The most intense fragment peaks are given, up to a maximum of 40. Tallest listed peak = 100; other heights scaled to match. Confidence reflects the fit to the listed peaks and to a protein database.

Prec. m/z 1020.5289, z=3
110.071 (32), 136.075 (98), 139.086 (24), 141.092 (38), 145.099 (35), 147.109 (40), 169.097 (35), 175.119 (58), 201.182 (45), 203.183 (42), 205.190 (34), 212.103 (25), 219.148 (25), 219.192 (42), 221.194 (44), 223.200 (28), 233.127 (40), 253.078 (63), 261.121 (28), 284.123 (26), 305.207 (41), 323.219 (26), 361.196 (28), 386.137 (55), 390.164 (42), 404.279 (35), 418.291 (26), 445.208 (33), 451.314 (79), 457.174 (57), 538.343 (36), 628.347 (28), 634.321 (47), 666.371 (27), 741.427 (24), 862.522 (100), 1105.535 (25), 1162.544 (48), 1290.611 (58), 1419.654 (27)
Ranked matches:
* [+304.2054]-WHLVDDQSFPYESAAFPNLSK[+304.2054]	0.85
* anything else	0.15
Mods: an iTRAQ 8-plex tag on the N-terminus and an iTRAQ 8-plex tag on K21
Monoisotopic mass: 3058.5650 Da
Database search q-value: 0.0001
Observed mass: 3058.565 Da
Ion assignments: 110.07 [imm. H], 136.08 [imm. Y], 390.16 [int(PYE)], 451.31 [y1], 538.34 [y2], 628.35 [b2], 634.32 [b8-H2O(2+)], 741.43 [b3], 862.52 [y5]

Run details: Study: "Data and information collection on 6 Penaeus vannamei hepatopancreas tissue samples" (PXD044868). Material from Penaeus vannamei was analysed. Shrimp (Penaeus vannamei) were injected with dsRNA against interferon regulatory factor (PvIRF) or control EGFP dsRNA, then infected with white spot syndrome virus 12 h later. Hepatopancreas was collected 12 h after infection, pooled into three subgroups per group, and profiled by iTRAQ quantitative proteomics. Experimental condition: material: hepatopancreas; treatment: white spot syndrome virus infection; time: 12 h post infection. The digestion used trypsin. The instrument used was Q Exactive HF.